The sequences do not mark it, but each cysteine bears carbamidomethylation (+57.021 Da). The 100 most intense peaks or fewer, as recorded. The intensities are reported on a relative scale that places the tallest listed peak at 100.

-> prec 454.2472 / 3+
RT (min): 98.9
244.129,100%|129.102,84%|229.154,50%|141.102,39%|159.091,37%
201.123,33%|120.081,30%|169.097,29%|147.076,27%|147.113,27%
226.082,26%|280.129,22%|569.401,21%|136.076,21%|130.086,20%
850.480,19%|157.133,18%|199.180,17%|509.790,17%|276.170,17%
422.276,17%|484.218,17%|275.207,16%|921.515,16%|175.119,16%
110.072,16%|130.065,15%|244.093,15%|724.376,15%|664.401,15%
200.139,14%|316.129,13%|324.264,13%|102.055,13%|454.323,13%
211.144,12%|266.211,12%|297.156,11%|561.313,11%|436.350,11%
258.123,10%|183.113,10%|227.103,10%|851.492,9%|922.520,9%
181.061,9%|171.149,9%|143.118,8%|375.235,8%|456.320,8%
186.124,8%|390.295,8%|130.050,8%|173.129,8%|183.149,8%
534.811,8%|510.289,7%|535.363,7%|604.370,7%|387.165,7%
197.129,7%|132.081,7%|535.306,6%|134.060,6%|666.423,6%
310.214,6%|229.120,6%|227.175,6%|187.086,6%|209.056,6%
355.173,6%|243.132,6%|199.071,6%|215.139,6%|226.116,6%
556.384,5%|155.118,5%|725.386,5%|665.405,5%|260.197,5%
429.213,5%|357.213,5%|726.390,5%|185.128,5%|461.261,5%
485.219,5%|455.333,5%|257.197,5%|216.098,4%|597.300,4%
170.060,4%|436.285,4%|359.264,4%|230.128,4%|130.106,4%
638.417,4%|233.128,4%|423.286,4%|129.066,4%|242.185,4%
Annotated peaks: 102.06: a1+; 120.08: immonium F; 129.10: y1-H2O+; 130.09: y1-NH3+; 147.11: y1+; 159.09: immonium W; 216.10: a2+; 226.08: b2-H2O+; 244.09: b2+; 257.20: y2-H2O+; 275.21: y2+; 355.17: PAW internal; 387.17: AWE internal; 422.28: y3+; 429.21: WEI internal; 461.26: y7++; 484.22: PAWE internal; 485.22: PAWE internal M+1; 509.79: y8++; 510.29: y8++ M+1; 535.36: y4+; 597.30: PAWEI internal; 664.40: y5+; 665.41: y5+ M+1; 850.48: y6+; 921.52: y7+; 922.52: y7+ M+1
Leading candidate: ENVPAWEIFKK
Assignment confidence: secure
Molecular formula: C65H97N15O17; Calculated monoisotopic mass: 1359.7187 Da; Error: +0.8 ppm; Cleavages seen: 9 of 10; Protein's organism: Homo sapiens; Neutral mass: 1359.720 Da

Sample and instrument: Source organism: Homo sapiens. Experimental condition: material: peripheral blood mononuclear cells; treatment: inflammatory stimulation; extract: nuclear proteins; method: Q Exactive LC-MS/MS. enzyme=trypsin. MS2 fragmentation method: HCD.